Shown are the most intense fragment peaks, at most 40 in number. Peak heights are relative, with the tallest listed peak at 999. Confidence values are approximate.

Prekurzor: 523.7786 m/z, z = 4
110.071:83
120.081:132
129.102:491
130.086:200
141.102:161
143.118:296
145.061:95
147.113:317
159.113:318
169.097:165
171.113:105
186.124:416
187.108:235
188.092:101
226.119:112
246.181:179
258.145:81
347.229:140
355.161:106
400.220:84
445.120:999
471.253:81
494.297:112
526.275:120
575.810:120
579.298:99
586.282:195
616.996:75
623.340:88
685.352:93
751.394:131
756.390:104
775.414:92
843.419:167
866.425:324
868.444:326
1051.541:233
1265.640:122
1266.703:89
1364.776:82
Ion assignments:
- y1, 147.113
- y2, 246.181
- y3, 347.229
- y4, 494.297
- y5, 623.340
- y6, 751.394
- y7, 866.425
- y9, 1051.541
- y9(2+), 526.275
- y10(2+), 575.810
- y11, 1265.640
- y13(2+), 775.414
- y15(2+), 868.444
- y15(3+), 579.298
- y16(3+), 616.996
- b2, 187.108
- y1-H2O, 129.102
- y1-NH3, 130.086
- b2-H2O, 169.097
- b3-H2O, 226.119
- a2, 159.113
- int(GL-CO), 143.118
- int(SG), 145.061
- int(GL), 171.113
- int(GK), 186.124
- int(SGL), 258.145
- int(K(+57.02)VD), 400.220
- int(GEK(+57.02)V), 471.253
- imm(F), 120.081
Potential peptides:
1) VSGLGEK(+57.02)VDVGKDQEFTVK - 70%
2) something unlisted - 30%
Precursor neutral mass: 2091.085 Da

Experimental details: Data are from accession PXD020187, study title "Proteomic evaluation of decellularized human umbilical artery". The sample under study is from Homo sapiens. Cleavage enzyme: trypsin. How were the spectra acquired? On LTQ, using HCD.